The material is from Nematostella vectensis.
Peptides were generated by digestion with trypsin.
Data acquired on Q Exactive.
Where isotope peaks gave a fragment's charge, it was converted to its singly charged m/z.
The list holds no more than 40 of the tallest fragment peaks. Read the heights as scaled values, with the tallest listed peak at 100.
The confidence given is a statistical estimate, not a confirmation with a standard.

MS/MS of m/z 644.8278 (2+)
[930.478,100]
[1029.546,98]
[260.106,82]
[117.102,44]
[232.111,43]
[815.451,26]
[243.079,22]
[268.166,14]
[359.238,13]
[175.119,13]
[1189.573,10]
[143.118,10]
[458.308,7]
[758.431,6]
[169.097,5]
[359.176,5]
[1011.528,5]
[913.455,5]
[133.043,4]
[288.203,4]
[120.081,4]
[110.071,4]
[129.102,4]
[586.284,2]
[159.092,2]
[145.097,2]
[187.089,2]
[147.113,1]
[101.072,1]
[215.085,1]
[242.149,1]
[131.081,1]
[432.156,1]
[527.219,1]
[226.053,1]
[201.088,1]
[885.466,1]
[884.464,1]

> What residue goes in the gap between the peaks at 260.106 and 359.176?
Here the gap is 99.070, a match for valine (V) with its residue mass of 99.068.

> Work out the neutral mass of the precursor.
By the relation M = (m/z − 1.00728) × 2, M is 1287.641 Da.

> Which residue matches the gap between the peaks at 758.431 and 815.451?
A residue mass of 57.021, that of glycine (G), matches the observed gap of 57.020.

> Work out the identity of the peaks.
y_1 at 175.119 | y_2 at 288.203 | y_3 at 359.238 | y_4 at 458.308 | y_6 at 758.431 | y_7 at 815.451 | y_8 at 930.478 | y_9 at 1029.546 | y_10 at 1189.573 | b_2 at 260.106 | b_3 at 359.176 | y_8-NH3 at 913.455 | a_2 at 232.111 | internal C[+57.0215]VN[+0.9840]G at 432.156 | imm. C(cam) at 133.043 | imm. W at 159.092

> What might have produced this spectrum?
VC[+57.0215]VN[+0.9840]GNWVAIR
Confidence: secure, 99%

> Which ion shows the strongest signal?
m/z 930.478 is due to y_8, that is, the last 8 residues (NGNWVAIR), charge 1+.

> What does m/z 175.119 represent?
The signal at m/z 175.119 corresponds to y_1, namely the last residue (R), charge 1+.

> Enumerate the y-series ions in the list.
y1, y2, y3, y4, y6, y7, y8, y9 and y10.